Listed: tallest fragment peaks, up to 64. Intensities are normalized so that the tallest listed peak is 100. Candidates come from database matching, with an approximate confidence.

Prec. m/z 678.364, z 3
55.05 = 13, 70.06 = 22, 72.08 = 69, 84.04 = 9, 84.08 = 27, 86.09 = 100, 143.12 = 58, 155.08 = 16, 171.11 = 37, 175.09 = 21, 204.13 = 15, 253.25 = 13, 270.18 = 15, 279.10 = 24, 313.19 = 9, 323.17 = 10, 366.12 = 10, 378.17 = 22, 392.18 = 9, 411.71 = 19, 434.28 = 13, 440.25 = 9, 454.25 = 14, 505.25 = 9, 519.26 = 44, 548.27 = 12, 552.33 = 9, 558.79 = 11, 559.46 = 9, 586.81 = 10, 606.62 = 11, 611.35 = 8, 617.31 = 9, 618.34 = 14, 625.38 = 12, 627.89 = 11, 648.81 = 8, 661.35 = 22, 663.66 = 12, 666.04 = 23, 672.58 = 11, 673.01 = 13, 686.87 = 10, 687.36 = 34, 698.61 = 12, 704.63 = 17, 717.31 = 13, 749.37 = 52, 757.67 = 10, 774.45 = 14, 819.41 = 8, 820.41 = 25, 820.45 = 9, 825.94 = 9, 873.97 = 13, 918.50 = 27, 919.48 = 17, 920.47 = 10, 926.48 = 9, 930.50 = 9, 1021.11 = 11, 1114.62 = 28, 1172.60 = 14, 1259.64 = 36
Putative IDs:
- GLVDYIISGPVVAMVWEGK (prob. 99%)
PTMs: none; Intensity explained: 54%; Source protein: Nucleoside diphosphate kinase (L484_001634, W9SL33); Location: 60-78; Observed mass: 2032.070 Da; Specificity: one end was not made by the enzyme; Order taken from the database: G1-V3, D4-Y5, P10-V11, W16-E17, G18-K19
Fragment annotation: 204.13: y2+, 519.26: y4+, 618.34: y5+, 749.37: y6+, 820.41: y7+, 919.48: y8+, 1172.60: y11+, 586.81: y11++, 1259.64: y12+, 686.87: y13++, 270.18: b3+, 548.27: b5+, 661.35: b6+, 774.45: b7+, 918.50: b9+, 1114.62: b11+, 143.12: a2+, 279.10: int. DY, 378.17: int. VDY, 70.06: imm P, 72.08: imm V, 86.09: imm L/I

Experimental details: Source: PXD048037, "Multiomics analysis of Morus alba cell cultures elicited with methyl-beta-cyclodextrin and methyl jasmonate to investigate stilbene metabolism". Material from Morus alba was analysed. Experimental condition: material: suspension culture cells; extract: total protein, phenol extraction, tryptic digest; time: 24 h. Enzymatic digestion was performed using trypsin. The instrument was 6550 iFunnel Q-TOF LC/MS, and the fragmentation method was CID.